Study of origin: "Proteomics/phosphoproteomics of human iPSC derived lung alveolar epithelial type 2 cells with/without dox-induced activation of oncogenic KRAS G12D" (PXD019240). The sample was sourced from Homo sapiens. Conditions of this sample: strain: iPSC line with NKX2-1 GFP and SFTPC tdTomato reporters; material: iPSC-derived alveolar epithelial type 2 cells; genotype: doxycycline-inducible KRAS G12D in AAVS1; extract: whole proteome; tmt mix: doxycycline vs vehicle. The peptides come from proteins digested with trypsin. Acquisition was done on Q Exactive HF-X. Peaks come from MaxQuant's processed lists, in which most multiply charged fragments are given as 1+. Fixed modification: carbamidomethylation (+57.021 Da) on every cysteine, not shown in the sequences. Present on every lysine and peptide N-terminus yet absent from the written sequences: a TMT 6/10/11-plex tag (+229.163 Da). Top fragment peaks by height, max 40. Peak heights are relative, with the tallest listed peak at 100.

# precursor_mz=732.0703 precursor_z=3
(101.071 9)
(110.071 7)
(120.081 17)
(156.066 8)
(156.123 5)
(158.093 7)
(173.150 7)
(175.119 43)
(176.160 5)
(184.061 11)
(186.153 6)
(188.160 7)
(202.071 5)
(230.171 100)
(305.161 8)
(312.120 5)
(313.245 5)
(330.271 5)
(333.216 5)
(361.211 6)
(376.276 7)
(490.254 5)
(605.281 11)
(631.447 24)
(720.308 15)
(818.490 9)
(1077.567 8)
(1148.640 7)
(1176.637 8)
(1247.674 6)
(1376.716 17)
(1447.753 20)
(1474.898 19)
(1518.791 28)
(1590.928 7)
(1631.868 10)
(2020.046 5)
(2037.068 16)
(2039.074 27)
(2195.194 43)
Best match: MEDDKVAEAAIQIFR
Confidence: near certain
Mass error: +1.0 ppm
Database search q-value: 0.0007
Source protein: Sister chromatid cohesion protein PDS5 homolog A (PDS5A, Q29RF7)
Taxon: Homo sapiens
Peak assignments: 230.17 -> intact tag, 175.12 -> y1, 1518.79 -> b10, 1447.75 -> b9, 1474.90 -> y11, 1376.72 -> b8, 120.08 -> Imm-F, 720.31 -> b4, 605.28 -> b3, 1631.87 -> b11, 101.07 -> Imm-Q, 818.49 -> y7, 305.16 -> y2-NH3, 1176.64 -> b6, 1077.57 -> b5, 158.09 -> y1-NH3, 1148.64 -> a6, 361.21 -> b1, 1247.67 -> b7, 490.25 -> b2, 333.22 -> a1